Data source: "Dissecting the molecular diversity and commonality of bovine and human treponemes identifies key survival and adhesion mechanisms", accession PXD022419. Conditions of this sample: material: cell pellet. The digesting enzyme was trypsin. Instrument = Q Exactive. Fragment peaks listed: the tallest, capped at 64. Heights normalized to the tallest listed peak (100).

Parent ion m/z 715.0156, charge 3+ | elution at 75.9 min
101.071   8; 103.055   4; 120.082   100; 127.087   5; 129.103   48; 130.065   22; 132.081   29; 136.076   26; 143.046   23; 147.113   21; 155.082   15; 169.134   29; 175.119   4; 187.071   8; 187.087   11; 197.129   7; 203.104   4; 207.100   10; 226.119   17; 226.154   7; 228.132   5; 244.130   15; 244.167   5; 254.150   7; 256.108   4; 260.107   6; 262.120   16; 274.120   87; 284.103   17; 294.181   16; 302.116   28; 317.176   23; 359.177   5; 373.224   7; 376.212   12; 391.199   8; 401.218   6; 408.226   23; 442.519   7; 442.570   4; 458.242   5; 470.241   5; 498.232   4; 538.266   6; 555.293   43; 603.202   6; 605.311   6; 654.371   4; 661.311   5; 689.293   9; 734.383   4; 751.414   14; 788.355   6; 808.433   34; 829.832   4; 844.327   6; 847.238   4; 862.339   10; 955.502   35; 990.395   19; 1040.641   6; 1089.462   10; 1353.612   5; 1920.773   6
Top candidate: DWGEDKMQVVFGPVFNFK
Conf.: firm, 99%
Also possible: -
Theoretical neutral mass: 2142.0244 Da; Error: +0.2 ppm; Cleavages seen: 13 of 17; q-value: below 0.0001; Residues the ladder does not order: D1-W2, G3-D5, K6-M7
Fragment annotation: 147.113 [y1+] | 294.181 [y2+] | 408.226 [y3+] | 555.293 [y4+] | 654.371 [y5+] | 751.414 [y6+] | 376.212 [y6++] | 808.433 [y7+] | 955.502 [y8+] | 302.116 [b2+] | 603.202 [b5+] | 862.339 [b7+] | 990.395 [b8+] | 1089.462 [b9+] | 129.103 [y1-H2O+] | 391.199 [y3-NH3+] | 538.266 [y4-NH3+] | 734.383 [y6-NH3+] | 284.103 [b2-H2O+] | 844.327 [b7-H2O+] | 274.120 [a2+] | 127.087 [GP-CO internal] | 155.082 [GP internal] | 169.134 [PV-CO internal] | 187.071 [GE internal] | 197.129 [PV internal] | 228.132 [QV internal] | 244.130 [DK internal] | 254.150 [GPV internal] | 260.107 [MQ internal] | 262.120 [FN internal] | 359.177 [MQV internal] | 401.218 [VFGP internal] | 458.242 [MQVV internal] | 605.311 [PVFNF internal] | 101.071 [imm Q] | 120.082 [imm F]